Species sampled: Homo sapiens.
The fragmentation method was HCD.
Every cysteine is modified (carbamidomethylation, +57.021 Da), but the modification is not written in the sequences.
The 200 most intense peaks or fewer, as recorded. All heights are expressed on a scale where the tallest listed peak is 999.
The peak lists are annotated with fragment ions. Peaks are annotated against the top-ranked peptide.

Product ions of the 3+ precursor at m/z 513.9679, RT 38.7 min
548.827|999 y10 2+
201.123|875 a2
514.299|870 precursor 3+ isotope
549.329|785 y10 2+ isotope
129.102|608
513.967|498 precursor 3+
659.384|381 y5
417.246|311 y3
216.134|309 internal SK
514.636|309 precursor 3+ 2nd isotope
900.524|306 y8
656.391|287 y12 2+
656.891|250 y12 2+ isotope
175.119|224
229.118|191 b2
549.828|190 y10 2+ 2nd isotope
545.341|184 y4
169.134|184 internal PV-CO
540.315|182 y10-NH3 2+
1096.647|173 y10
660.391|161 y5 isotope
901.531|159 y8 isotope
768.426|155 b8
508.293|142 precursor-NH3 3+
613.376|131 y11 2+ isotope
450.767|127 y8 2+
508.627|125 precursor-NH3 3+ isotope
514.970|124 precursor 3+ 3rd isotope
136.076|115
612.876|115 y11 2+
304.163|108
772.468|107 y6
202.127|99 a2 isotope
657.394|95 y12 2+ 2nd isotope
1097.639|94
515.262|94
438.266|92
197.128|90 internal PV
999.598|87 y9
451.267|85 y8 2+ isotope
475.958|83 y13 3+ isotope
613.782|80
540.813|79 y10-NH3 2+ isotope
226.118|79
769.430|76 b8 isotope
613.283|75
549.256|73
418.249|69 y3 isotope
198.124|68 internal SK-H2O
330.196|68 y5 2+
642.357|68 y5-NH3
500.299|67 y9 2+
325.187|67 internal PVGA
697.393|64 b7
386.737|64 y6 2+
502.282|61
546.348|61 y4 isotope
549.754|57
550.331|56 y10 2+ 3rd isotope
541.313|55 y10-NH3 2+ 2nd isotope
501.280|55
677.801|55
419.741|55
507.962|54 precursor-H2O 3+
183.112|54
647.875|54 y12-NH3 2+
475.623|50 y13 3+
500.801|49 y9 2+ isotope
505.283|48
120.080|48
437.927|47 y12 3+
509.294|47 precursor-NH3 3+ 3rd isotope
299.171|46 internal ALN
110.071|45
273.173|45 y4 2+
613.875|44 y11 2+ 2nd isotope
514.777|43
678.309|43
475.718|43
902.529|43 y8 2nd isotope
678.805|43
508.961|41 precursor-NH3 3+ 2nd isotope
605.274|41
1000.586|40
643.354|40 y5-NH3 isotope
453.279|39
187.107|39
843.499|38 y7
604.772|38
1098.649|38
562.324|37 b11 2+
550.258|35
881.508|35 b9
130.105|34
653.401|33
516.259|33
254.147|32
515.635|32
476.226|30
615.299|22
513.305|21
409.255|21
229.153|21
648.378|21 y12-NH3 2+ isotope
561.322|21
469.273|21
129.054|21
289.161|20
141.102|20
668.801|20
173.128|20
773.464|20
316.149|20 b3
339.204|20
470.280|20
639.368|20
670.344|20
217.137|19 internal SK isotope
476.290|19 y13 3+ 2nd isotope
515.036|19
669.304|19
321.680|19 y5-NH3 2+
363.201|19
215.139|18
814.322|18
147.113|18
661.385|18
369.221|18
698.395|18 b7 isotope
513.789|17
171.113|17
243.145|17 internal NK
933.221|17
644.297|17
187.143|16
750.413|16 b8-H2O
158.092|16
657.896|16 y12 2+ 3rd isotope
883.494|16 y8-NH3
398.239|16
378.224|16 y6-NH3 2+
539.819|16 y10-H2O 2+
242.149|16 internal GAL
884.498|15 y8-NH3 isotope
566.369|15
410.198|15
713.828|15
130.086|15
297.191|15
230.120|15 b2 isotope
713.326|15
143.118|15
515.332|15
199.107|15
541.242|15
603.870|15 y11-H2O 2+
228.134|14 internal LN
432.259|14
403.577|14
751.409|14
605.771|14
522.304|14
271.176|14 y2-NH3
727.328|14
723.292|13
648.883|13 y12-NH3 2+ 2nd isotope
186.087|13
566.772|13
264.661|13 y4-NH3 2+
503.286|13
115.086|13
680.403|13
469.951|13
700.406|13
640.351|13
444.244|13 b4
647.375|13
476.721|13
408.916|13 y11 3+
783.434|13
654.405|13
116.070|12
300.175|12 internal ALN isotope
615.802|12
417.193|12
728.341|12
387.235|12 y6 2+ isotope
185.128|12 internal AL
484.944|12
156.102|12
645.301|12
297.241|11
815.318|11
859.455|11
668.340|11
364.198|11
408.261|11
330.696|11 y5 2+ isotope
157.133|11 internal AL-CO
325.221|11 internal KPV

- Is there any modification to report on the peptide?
  None.

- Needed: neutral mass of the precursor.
  That works out to 1538.882 Da: (m/z − 1.00728) × 3.

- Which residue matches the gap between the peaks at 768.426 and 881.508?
  The gap amounts to 113.082; the matching residue is leucine or isoleucine (L/I) at residue mass 113.084.

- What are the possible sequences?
  1. DLSKPVGALNKERL	99%